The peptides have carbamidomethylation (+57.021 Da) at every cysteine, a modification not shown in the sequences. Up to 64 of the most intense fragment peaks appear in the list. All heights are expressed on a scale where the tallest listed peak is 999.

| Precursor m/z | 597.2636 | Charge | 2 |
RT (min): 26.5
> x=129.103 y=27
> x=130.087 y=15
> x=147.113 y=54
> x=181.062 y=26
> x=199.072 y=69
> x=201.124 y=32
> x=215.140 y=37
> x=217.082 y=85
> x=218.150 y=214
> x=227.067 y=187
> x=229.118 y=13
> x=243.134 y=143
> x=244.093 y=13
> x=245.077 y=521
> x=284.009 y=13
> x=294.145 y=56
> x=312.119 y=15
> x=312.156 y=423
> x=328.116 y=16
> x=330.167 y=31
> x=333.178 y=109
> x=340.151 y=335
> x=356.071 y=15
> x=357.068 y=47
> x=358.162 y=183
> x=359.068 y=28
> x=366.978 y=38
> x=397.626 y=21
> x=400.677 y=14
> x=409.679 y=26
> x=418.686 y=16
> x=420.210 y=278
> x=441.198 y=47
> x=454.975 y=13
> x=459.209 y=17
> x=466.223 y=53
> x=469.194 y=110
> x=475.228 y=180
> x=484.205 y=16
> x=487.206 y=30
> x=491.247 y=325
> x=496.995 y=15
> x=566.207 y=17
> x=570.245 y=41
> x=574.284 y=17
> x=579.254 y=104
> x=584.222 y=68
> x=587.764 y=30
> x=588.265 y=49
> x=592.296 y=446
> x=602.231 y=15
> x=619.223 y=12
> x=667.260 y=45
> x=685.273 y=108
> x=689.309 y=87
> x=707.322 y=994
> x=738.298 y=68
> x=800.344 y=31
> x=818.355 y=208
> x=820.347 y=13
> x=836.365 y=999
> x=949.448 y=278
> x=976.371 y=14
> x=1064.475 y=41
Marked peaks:
y1-18 129.103
y1-17 130.087
y1 147.113
y2-17 201.124
int IE-28 215.140
a2 217.082
y2 218.150
b2-18 227.067
int DI 229.118
int IE 243.134
b2 245.077
a3 330.167
y3 333.178
b3-18 340.151
b3 358.162
y8-18(2+) 409.679
y8(2+) 418.686
y4 420.210
a4 459.209
y9-18(2+) 466.223
b4-18 469.194
y9(2+) 475.228
b4 487.206
y5 491.247
y6-18 574.284
b5-18 584.222
y6 592.296
b5 602.231
b6-18 685.273
y7-18 689.309
y7 707.322
y8-18 818.355
y8 836.365
y9 949.448
b9 976.371
y10 1064.475
Peptide call: Q[Deamidated]DIEDTASDAK
Estimated probability: 99%
Modified residues: deamidation on Q1; Calculated monoisotopic mass: 1192.5095 Da; Error: +2.6 ppm; Bond coverage: 10 of 10; From protein: DNA-binding protein RFX5 (RFX5, P48382); Taxon: Homo sapiens; Residues whose order the peaks leave open: none

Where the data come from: The sample was sourced from Homo sapiens. Protein digestion was performed with trypsin. The peptide ions were fragmented by HCD.